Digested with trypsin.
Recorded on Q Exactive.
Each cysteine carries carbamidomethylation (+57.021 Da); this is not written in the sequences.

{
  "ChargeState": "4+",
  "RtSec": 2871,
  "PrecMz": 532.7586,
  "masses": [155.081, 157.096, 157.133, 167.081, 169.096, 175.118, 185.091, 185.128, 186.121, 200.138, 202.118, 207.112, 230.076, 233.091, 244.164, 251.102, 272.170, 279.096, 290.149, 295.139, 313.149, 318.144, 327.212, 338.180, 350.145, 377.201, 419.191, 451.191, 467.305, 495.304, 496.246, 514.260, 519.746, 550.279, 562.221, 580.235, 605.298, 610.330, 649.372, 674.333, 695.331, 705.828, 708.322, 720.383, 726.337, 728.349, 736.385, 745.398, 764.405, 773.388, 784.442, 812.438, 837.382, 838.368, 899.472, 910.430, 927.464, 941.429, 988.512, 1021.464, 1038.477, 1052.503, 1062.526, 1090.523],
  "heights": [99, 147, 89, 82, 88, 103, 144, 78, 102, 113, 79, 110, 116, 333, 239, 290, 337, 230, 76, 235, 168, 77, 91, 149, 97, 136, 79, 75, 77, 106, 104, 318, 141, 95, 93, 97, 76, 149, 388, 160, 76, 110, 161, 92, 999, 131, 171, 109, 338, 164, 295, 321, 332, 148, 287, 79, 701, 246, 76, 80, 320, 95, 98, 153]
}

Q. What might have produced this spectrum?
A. YDGIRPAPGYPSQPDHTEK (prob. 99%)

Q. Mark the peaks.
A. 726.337 -> y6, 927.464 -> b9, 1038.477 -> y9, 514.260 -> y4, 251.102 -> a2, 899.472 -> a9, 941.429 -> y8, 295.139 -> internal PSQ-H2O, 279.096 -> b2, 313.149 -> internal PSQ, 773.388 -> b7, 708.322 -> y6-H2O, 1090.523 -> b10, 157.096 -> internal PS-CO, 185.091 -> internal PS, 519.746 -> y9²⁺, 377.201 -> y3, 745.398 -> a7, 496.246 -> y4-H2O, 155.081 -> internal PG, 1062.526 -> a10, 580.235 -> internal PDHTE, 350.145 -> internal PDH, 327.212 -> internal GIR, 169.096 -> internal PA, 167.081 -> internal PS-H2O, 1021.464 -> y9-NH3, 419.191 -> y7-NH3²⁺, 910.430 -> b9-NH3, 318.144 -> internal PGY, 605.298 -> b5, 451.191 -> internal PDHT

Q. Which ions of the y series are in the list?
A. y3, y4, y6, y8 and y9.

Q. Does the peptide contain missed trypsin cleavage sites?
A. Zero.